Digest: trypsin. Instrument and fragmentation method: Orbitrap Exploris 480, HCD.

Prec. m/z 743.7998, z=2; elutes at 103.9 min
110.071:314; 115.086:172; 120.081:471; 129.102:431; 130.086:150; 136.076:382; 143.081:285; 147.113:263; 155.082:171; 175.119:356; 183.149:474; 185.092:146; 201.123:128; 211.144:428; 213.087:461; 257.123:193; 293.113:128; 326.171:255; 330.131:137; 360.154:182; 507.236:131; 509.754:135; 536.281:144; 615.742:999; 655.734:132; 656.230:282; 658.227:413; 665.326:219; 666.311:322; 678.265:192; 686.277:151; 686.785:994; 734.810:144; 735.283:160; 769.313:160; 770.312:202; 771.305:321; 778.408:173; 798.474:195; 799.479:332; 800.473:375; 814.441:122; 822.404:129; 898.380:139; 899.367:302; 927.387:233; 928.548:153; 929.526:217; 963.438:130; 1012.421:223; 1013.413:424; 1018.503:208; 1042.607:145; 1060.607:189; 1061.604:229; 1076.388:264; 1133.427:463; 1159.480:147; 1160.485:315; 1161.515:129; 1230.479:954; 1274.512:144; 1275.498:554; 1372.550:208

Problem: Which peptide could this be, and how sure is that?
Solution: AANPGC[Methylthio]C[Methylthio]LEDFVR
Confidence: 99%

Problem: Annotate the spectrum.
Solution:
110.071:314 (?); 115.086:172 (a2); 120.081:471 (imm F); 129.102:431 (?); 130.086:150 (?); 136.076:382 (?); 143.081:285 (b2); 147.113:263 (?); 155.082:171 (?); 175.119:356 (y1); 183.149:474 (?); 185.092:146 (?); 201.123:128 (?); 211.144:428 (?); 213.087:461 (?); 257.123:193 (b3); 293.113:128 (?); 326.171:255 (?); 330.131:137 (?); 360.154:182 (?); 507.236:131 (?); 509.754:135 (?); 536.281:144 (y4); 615.742:999 (y10++); 655.734:132 (?); 656.230:282 (?); 658.227:413 (?); 665.326:219 (y5); 666.311:322 (?); 678.265:192 (?); 686.277:151 (?); 686.785:994 (?); 734.810:144 (?); 735.283:160 (parent-NH3++); 769.313:160 (?); 770.312:202 (?); 771.305:321 (?); 778.408:173 (y6); 798.474:195 (?); 799.479:332 (?); 800.473:375 (?); 814.441:122 (?); 822.404:129 (?); 898.380:139 (?); 899.367:302 (?); 927.387:233 (?); 928.548:153 (?); 929.526:217 (?); 963.438:130 (?); 1012.421:223 (?); 1013.413:424 (?); 1018.503:208 (?); 1042.607:145 (?); 1060.607:189 (?); 1061.604:229 (?); 1076.388:264 (y8); 1133.427:463 (y9); 1159.480:147 (?); 1160.485:315 (?); 1161.515:129 (?); 1230.479:954 (y10); 1274.512:144 (?); 1275.498:554 (?); 1372.550:208 (?)
Probable co-eluting peptide: LPDFNQIC[Methylthio]SNMR/2 at m/z 742.33, with 211.144 b2 | 326.171 b3 | 507.236 y4 | 656.230 y5 | 769.313 y6